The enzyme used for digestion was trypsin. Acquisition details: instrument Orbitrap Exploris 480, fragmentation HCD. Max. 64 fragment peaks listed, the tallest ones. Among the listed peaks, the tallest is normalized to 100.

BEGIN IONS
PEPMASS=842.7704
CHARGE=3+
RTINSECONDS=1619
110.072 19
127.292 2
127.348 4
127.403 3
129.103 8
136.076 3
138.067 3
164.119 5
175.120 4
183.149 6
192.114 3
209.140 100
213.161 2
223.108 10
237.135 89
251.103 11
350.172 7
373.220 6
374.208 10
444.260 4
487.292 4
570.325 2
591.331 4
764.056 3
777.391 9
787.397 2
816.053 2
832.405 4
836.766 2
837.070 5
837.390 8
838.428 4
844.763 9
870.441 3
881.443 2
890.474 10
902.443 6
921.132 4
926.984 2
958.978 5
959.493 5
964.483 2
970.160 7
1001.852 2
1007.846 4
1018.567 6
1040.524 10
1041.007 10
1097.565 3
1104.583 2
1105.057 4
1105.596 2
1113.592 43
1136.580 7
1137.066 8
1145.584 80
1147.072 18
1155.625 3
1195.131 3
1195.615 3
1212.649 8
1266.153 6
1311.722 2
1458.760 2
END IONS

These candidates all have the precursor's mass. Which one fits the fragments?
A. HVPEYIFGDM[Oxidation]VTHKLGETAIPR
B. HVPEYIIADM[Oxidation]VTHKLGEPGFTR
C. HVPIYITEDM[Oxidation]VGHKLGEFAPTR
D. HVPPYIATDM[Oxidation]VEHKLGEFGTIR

HVPIYITEDM[Oxidation]VGHKLGEFAPTR (C). Matches among the b and y ions: 4 for A, 4 for B, 18 for C and 5 for D.

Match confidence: very strong
Assignments: 110.072 = imm(H), 136.076 = imm(Y), 175.120 = y1, 209.140 = a2, 237.135 = b2, 373.220 = y3, 374.208 = internal-PIY, 444.260 = y4, 487.292 = internal-PIYI, 591.331 = y5, 764.056 = y20 3+, 777.391 = y7, 787.397 = y14 2+, 836.766 = parent-H2O 3+, 870.441 = y16-CH4SO 2+, 890.474 = y8, 902.443 = y16 2+, 926.984 = y17-CH4SO 2+, 958.978 = y17 2+, 959.493 = b17-H2O 2+, 1018.567 = y9, 1040.524 = y18 2+, 1113.592 = y20-CH4SO 2+, 1136.580 = y20-H2O 2+, 1137.066 = y20-NH3 2+, 1145.584 = y20 2+, 1155.625 = y10, 1195.131 = y21 2+, 1195.615 = y11-NH3, 1212.649 = y11, 1311.722 = y12, 1458.760 = y13